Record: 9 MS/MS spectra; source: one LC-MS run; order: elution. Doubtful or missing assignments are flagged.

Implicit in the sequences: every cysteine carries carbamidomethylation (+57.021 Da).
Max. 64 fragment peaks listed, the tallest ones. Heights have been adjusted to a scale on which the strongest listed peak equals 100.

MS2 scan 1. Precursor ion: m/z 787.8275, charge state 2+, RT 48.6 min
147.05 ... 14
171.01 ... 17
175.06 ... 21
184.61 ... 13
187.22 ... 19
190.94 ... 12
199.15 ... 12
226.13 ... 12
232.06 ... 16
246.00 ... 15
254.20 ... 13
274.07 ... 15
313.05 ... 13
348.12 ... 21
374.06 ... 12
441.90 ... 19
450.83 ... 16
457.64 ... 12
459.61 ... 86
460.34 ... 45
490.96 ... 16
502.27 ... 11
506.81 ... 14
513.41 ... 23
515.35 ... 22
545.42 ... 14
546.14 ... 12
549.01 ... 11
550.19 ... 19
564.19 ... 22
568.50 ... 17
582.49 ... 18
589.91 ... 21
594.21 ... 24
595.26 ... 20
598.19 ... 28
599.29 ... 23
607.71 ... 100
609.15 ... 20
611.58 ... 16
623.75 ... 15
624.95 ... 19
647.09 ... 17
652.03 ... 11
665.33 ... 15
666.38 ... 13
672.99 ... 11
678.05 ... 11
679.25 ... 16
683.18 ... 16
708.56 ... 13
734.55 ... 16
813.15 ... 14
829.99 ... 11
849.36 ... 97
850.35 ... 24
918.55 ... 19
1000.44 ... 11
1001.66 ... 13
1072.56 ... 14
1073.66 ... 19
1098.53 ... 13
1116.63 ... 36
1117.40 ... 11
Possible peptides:
* SSGEPTS[Phospho]PSTSSNTR - 95%
Modified residues: phosphorylation on S7
Elemental formula: C57H96N19O31P
Intensity explained: 35%
Species: Saccharomyces cerevisiae
Assigned peaks: a2 147.05; b2 or y1 175.06; b3 232.06; y9-98(2+) 459.61; y5 564.19; y11(2+) 607.71; y6 665.33; y8 849.36; y8 iso1 850.35; b11-98 1000.44; b11 1098.53; y11-98 1116.63

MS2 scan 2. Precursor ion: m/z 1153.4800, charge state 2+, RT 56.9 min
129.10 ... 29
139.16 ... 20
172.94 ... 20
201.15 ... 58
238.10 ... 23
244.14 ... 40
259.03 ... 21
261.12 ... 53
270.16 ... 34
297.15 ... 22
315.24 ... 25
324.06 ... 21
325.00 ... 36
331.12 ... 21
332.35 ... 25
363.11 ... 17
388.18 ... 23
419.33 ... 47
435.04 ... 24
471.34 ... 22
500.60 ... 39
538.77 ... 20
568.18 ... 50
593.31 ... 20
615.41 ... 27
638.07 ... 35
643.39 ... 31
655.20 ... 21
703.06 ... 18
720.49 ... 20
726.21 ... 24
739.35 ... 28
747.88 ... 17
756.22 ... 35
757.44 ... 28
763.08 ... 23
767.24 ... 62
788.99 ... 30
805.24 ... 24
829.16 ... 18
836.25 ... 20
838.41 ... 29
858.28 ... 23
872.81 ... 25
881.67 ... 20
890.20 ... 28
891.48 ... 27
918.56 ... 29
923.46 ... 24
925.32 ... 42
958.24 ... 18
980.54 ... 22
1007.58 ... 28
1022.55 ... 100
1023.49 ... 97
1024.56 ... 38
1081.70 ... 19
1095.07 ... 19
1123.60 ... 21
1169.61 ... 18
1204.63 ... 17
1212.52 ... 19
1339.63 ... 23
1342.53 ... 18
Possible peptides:
* AEET[Phospho]PASSNESTPSASSSSSANK - 55%
* AEETPAS[Phospho]SNESTPSASSSSSANK - 25%
* AEETPASS[Phospho]NESTPSASSSSSANK - 15%
The peaks do not settle the modification site.
Species: Saccharomyces cerevisiae
Assigned peaks (top candidate): y1-18 129.10; a2 172.94; b2 201.15; y2 261.12; y3-17 315.24; y3 332.35; y4 419.33; y6 593.31; y8 767.24; y9 838.41; y10 925.32; y11 1022.55; y12 1123.60; y14 1339.63

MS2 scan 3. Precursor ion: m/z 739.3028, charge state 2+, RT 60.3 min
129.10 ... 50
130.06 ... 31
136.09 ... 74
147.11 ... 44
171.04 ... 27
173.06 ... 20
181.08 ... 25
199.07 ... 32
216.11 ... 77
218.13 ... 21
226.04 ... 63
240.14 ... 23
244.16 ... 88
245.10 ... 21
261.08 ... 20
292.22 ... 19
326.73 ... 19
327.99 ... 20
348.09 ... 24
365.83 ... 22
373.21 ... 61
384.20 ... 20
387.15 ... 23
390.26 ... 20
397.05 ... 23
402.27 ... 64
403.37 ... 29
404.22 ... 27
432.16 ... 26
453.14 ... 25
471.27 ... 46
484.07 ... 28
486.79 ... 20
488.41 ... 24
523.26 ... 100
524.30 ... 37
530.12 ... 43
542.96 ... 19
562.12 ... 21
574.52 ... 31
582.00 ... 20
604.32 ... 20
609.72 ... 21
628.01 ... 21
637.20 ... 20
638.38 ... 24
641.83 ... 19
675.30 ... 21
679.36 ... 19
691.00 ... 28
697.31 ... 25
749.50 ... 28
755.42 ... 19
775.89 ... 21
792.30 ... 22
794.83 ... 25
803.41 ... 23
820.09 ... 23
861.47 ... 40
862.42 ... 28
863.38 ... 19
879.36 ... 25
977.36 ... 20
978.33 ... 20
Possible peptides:
* NEEQSSFSS[Phospho]PSAK - 85%
* NEEQSSFS[Phospho]SPSAK - 10%
The peaks do not settle the modification site.
Modified residues: phosphorylation on S9
Elemental formula: C57H89N16O28P
Intensity explained: 34%
Species: Saccharomyces cerevisiae
Assigned peaks (top candidate): y1-18 129.10; y1 147.11; a2 216.11; y2 218.13; b2-18 226.04; b2 244.16; b3 373.21; y4-18 384.20; y4 402.27; y5-98 471.27; b4-17 484.07; b6 675.30; y8-98 792.30; y7 803.41; y9-98 879.36; y9 977.36

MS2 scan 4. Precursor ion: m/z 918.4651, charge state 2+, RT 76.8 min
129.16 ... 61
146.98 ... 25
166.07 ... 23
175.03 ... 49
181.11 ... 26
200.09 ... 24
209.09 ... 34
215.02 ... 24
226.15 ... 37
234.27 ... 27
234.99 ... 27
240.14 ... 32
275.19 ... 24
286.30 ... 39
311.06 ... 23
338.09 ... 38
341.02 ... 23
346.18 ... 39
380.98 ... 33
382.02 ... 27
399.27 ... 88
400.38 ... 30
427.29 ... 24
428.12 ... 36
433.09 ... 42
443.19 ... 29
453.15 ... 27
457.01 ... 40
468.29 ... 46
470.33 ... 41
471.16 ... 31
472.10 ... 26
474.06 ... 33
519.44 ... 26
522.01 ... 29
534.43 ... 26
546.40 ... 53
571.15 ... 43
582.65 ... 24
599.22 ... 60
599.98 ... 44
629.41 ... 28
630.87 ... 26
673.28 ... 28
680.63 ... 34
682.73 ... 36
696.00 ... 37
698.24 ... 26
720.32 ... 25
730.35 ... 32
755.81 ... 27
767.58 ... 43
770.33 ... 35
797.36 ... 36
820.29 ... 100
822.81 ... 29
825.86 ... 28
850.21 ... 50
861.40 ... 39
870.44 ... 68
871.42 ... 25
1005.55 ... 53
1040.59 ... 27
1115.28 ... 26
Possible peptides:
* NFHAEVST[Phospho]PQVLSAKK - 80%
* NFHAEVS[Phospho]TPQVLSAKK - 20%
The peaks do not settle the modification site.
Species: Saccharomyces cerevisiae
Assigned peaks (top candidate): y1-18 129.16; y1 146.98; a2 234.27; y2 275.19; y3 346.18; b3 399.27; b3 iso1 400.38; y4 433.09; b4-17 453.15; b4 470.33; y5 546.40; b5 599.22; b6 698.24; y15(2+) 861.40; y8 870.44; y8 iso1 871.42; y10-98 1040.59

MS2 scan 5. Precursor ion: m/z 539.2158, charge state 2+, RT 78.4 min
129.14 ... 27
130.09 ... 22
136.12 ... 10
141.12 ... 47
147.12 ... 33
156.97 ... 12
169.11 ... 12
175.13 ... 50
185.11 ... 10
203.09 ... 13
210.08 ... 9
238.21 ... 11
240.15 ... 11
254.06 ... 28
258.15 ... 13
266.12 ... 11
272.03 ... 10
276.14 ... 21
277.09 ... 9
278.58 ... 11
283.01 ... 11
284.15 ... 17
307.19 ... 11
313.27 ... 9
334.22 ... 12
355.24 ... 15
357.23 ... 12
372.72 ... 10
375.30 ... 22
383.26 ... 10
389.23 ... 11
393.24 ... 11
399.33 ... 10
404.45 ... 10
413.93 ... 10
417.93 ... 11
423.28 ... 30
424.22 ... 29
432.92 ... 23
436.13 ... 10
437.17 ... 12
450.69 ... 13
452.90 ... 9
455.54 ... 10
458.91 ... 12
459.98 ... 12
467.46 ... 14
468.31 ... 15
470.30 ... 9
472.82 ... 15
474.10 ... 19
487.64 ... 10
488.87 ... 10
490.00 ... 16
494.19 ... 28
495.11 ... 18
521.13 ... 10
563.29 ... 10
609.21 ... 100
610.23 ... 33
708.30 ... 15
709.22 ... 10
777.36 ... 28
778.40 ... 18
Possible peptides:
* DSS[Phospho]VDAFEK - 90%
* DS[Phospho]SVDAFEK - 10%
The peaks do not settle the modification site.
Modified residues: phosphorylation on S3
Elemental formula: C42H65N10O21P
Intensity explained: 37%
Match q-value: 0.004
Species: Saccharomyces cerevisiae
Assigned peaks (top candidate): y1 147.12; a2 175.13; b2-18 185.11; b2 203.09; y2-18 258.15; b3-98 272.03; y2 276.14; y3 423.28; y4 494.19; y5 609.21; y5 iso1 610.23; y6 708.30; y7-98 777.36; y7-98 iso1 778.40

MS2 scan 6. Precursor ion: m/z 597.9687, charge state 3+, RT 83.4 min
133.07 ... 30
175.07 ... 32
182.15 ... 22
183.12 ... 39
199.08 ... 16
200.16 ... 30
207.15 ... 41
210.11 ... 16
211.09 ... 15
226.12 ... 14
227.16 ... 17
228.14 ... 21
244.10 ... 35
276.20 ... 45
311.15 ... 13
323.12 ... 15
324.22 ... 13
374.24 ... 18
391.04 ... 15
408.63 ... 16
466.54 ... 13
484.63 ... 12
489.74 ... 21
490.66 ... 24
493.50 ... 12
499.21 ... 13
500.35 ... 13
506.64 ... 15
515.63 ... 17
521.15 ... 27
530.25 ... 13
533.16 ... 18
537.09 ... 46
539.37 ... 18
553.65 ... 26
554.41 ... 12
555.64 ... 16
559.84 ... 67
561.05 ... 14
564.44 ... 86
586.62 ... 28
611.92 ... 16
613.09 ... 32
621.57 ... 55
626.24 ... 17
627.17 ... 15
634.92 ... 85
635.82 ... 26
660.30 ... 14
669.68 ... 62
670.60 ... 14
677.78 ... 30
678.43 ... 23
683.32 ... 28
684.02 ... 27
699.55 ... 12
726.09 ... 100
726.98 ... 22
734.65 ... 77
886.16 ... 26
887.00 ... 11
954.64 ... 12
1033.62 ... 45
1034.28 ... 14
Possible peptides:
* DQLS[Phospho]PVTTTNNLPRR - 90%
Modified residues: phosphorylation on S4
Elemental formula: C71H123N24O28P
Intensity explained: 28%
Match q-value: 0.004
Species: Saccharomyces cerevisiae
Assigned peaks: y1 175.07; b2-18 226.12; b2-17 227.16; b2 244.10; y9(2+) 537.09; y14(3+) 559.84; y10(2+) 586.62; y11(2+) 634.92; y12-98(2+) 669.68; y13-98(2+) 726.09

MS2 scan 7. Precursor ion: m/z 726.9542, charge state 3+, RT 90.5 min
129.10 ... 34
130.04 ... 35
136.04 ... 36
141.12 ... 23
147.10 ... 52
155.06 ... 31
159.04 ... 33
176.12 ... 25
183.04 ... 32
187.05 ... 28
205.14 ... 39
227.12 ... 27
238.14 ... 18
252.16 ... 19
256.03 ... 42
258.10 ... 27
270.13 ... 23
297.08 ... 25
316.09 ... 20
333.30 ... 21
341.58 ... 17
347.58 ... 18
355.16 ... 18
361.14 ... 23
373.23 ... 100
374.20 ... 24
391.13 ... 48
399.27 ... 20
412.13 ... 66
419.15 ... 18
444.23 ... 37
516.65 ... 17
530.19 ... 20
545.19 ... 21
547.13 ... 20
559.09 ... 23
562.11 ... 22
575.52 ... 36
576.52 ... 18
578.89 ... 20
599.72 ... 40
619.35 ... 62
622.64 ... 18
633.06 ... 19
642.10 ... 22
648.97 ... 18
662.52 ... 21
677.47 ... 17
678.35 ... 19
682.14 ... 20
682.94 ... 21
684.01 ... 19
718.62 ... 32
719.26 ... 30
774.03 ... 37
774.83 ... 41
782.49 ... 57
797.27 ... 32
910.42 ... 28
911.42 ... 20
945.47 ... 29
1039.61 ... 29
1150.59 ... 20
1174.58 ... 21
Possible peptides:
* GES[Phospho]YQS[Phospho]AEQEIDHTAPEK - 95%
Modified residues: phosphorylation on S3 and phosphorylation on S6
Elemental formula: C84H129N23O41P2
Intensity explained: 38%
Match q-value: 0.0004
Species: Saccharomyces cerevisiae
Assigned peaks: y1-18 129.10; y1-17 130.04; immonium Y 136.04; y1 147.10; a2 159.04; b2 187.05; b3-98 256.03; y2-18 258.10; y3-18 355.16; y3 373.23; y3 iso1 374.20; y7(2+) 399.27; b4-98 419.15; y4 444.23; y5 545.19; b5-98 547.13; y11(2+) 648.97; b11-18(2+) 682.94; y7 797.27; y8 910.42; y8 iso1 911.42; y9 1039.61

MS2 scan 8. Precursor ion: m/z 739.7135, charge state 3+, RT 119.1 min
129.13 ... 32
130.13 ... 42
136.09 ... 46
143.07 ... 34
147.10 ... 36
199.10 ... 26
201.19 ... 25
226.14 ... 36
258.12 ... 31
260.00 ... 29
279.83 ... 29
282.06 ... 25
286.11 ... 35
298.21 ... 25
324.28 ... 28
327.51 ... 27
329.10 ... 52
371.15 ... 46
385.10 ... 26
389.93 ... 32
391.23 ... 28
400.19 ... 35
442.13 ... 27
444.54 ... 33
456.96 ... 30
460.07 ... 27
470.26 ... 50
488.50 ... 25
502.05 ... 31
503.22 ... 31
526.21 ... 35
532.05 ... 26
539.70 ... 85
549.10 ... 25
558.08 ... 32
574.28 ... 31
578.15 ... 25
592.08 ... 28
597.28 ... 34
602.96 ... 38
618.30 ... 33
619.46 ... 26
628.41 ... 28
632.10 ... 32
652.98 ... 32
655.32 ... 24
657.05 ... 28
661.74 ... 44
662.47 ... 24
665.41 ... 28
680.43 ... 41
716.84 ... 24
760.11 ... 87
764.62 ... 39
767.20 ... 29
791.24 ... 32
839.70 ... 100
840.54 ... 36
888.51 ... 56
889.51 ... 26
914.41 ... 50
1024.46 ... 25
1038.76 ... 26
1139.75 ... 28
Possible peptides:
* AAADLPPSMIQMEPKS[Phospho]PILK - 99%
Modified residues: phosphorylation on S16
Elemental formula: C95H162N23O31PS2
Intensity explained: 20%
Species: Saccharomyces cerevisiae
Assigned peaks: y1-18 129.13; b2 143.07; y1 147.10; b4 329.10; b5 442.13; y4 470.26; b7-18 618.30; y14(2+) or y15-98(2+) 839.70; y15(2+) 888.51; y19-98(2+) or y9-98 1024.46

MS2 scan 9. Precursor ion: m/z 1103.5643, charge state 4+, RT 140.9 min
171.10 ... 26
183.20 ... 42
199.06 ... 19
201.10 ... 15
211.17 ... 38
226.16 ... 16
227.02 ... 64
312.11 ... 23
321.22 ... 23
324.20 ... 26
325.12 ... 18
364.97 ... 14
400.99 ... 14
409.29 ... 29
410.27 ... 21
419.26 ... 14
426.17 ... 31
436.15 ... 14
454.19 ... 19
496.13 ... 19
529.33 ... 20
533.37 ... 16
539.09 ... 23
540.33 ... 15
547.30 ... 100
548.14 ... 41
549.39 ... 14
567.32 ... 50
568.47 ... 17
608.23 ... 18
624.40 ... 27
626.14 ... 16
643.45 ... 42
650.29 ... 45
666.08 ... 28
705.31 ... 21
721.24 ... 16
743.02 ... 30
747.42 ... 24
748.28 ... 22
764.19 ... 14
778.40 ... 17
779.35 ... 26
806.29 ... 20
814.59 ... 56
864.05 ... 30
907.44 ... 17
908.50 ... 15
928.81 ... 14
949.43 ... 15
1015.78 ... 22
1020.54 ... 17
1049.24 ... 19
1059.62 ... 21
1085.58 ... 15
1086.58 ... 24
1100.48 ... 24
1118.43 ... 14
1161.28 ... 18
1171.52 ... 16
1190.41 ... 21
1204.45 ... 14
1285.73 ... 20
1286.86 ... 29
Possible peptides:
* EVAHNVQELT[Phospho]PQVEAVTPLINEPEPLPTPEAQISIPESSK - 80%
Assigned peaks: a2 201.10; b2-18 211.17; y3 321.22; b4-18 419.26; b8(2+) 454.19; y5-18 529.33; y5 547.30; y5 iso1 548.14; y12(2+) or y6-17 643.45; b6 650.29; y7 747.42; b7 778.40; b15-98(2+) 814.59; b8 907.44; b9 1020.54; y10 1059.62; y11-17 1171.52; y12 1285.73

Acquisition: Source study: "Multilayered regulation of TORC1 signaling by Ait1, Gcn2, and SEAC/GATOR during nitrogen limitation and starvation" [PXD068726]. Origin (species): Saccharomyces cerevisiae. Protein digestion was performed with trypsin. MS/MS acquired on Orbitrap Fusion Lumos. MS2 resolution: low (0.5 m/z tolerance).